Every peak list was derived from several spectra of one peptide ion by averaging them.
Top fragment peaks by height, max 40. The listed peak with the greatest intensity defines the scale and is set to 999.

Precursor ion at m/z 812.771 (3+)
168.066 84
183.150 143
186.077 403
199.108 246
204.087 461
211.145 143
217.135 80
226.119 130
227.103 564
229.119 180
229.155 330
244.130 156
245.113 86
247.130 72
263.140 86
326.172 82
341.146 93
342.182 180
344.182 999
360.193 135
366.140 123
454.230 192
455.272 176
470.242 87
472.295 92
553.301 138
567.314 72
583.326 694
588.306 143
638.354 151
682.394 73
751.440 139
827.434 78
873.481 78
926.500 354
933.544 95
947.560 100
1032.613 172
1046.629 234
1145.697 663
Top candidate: Q(pyro)QTLLLPESAADITVQGDATLLR
Est. probability: 60%
Other candidates: anything else (40%)
Peak annotations: 341.146 -> b3 | 454.230 -> b4 | 567.314 -> b5 | 873.481 -> y8 | 926.500 -> y18-H2O++

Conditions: Species sampled: Escherichia coli. Fragmentation used: HCD.